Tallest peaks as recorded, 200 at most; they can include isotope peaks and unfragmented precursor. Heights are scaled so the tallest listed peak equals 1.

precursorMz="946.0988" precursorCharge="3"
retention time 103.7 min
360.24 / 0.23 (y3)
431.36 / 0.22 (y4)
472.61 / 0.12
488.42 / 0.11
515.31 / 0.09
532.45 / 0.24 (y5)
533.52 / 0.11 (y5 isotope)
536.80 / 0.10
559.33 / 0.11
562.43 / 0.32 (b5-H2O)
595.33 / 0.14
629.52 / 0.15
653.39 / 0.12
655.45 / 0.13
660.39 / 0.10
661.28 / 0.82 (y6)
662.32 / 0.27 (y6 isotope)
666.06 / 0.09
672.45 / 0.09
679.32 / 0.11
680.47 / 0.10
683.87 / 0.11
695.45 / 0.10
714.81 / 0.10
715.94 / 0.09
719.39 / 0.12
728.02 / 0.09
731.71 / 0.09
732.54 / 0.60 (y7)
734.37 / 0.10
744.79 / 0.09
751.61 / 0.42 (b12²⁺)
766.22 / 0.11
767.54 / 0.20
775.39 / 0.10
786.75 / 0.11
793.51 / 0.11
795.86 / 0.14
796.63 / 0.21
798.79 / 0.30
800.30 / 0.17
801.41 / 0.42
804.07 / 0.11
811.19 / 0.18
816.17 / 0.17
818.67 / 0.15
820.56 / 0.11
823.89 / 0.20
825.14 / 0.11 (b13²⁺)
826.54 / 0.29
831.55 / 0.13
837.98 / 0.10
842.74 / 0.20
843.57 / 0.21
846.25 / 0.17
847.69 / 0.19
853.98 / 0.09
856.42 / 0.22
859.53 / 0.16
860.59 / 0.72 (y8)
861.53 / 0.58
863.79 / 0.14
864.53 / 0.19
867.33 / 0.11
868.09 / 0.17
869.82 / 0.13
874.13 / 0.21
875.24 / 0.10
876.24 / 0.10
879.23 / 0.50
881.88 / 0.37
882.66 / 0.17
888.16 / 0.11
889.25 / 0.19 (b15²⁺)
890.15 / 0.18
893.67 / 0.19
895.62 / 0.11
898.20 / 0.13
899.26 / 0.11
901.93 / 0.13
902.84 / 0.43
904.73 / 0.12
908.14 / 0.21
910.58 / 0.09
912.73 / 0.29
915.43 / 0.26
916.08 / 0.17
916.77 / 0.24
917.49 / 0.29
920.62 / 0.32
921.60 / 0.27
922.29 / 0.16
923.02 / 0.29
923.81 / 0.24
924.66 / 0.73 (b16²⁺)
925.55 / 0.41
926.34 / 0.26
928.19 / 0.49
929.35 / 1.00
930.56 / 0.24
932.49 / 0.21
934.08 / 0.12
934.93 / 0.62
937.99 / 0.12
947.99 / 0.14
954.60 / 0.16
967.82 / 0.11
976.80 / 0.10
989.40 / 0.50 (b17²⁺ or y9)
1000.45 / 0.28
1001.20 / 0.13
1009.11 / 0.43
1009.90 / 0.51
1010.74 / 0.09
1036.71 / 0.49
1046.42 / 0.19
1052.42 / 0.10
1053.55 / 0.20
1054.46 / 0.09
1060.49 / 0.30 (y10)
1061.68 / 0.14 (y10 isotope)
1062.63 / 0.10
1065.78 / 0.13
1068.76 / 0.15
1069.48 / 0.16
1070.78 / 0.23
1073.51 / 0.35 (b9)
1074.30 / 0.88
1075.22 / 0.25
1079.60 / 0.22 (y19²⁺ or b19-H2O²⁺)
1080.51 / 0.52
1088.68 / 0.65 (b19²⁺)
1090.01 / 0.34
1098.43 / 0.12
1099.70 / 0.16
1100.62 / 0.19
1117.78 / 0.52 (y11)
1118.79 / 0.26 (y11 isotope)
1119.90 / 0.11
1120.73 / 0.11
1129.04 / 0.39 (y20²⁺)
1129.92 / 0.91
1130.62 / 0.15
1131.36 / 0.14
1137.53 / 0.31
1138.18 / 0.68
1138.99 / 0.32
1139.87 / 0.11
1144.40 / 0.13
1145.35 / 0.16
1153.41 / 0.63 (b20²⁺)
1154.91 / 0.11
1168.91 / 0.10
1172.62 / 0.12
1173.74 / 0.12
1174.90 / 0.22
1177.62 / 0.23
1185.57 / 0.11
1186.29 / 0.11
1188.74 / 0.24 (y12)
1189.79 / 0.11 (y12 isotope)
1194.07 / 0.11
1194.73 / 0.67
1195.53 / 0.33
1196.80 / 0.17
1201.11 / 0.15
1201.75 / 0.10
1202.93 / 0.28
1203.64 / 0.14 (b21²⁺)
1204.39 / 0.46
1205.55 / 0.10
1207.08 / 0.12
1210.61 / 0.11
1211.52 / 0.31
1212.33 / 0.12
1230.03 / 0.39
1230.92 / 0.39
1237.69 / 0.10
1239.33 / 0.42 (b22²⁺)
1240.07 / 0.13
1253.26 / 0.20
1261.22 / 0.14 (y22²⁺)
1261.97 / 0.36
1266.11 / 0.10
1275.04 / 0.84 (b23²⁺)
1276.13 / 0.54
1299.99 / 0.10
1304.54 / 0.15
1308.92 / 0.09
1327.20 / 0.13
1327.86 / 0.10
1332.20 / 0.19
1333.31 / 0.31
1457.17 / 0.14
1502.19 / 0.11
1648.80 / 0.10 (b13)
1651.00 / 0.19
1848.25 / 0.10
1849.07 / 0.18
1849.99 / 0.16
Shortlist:
* AIMTYVSC(+57.02)FYH(+57.02)AFAGAEQAETAANR - 70%

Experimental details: Organism(s): Mus musculus. Experimental condition: strain: C57BL/6J; material: soleus muscle; treatment: hypergravity. Proteins were cut into peptides with trypsin. Instrument = LTQ Orbitrap Elite. Fragments were measured at unit resolution, so match them within 0.5 m/z.